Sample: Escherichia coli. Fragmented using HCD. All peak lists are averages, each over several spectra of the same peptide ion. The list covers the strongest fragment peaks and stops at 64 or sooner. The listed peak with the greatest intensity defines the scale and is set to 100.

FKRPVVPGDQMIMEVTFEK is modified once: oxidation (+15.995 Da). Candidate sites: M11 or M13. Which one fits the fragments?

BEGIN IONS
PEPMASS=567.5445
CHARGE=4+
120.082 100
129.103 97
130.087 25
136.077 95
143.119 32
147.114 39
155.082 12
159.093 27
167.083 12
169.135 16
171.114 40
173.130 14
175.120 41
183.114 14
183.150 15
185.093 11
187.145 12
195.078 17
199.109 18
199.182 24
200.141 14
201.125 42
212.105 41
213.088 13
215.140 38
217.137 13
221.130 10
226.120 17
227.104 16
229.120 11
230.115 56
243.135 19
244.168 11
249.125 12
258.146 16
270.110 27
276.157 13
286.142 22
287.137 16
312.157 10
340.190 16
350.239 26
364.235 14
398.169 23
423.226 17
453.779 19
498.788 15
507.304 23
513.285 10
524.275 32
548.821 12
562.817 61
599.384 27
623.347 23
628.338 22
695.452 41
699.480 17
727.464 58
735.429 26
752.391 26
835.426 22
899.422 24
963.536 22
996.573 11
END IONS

b11++ at 628.338 and y7 at 899.422 can be matched with the modification on M13, but not with it on M11. The site is M13, and the peptide is written FKRPVVPGDQMIM[Oxidation]EVTFEK.

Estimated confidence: secure
Identified fragments: 120.082: imm. F | 129.103: y1-H2O | 562.817: b10++ | 727.464: b6 | 147.114: y1 | 524.275: y4 | 270.110: int PGD | 752.391: y6 | 130.087: y1-NH3 | 899.422: y7 | 623.347: y5 | 398.169: int PGDQ | 628.338: b11++ | 835.426: y7-CH4SO | 423.226: y3 | 699.480: a6 | 258.146: y2-H2O | 498.788: b9++ | 364.235: b6++ | 276.157: y2 | 996.573: b9